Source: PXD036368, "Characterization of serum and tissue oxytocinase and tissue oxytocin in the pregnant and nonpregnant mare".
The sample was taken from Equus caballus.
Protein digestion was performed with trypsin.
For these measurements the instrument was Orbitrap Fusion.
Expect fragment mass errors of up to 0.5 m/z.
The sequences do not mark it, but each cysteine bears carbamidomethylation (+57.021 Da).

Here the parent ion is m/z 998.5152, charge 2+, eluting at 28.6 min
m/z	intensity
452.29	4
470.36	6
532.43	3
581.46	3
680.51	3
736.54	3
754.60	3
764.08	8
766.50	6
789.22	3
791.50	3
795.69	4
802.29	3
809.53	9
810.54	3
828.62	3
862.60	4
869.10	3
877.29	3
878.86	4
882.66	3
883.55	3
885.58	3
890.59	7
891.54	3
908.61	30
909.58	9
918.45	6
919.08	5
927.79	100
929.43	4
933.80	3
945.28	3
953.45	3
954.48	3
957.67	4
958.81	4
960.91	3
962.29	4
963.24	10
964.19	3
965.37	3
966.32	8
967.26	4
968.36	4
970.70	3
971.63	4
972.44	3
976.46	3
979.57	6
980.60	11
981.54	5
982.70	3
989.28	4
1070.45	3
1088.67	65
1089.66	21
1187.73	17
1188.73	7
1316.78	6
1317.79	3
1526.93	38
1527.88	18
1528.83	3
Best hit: AAPTEPLEVPESTAAGGLASK [99%]
Modified residues: none; Chemical formula: C86H142N22O32; Matched intensity: 71%; Neutral mass: 1995.016 Da; Order taken from the database: P3-T4, P6-L7, P10-E11, S12-A15, G16-K21
Peak identities:
- y19++, 927.79
- y12, 1088.67
- y16, 1526.93
- b9, 908.61
- y12 M+1, 1089.66
- y16 M+1, 1527.88
- y13, 1187.73
- y20++, 963.24
- b9 M+1, 909.58
- b8, 809.53
- y16++, 764.08
- b9-H2O, 890.59
- y13 M+1, 1188.73
- y14, 1316.78
- b5, 470.36
- y10, 862.60
- b5-H2O, 452.29
- b8-H2O, 791.50
- y17++, 828.62
- b7, 680.51
- y14 M+1, 1317.79
- y6, 532.43
- b8 M+1, 810.54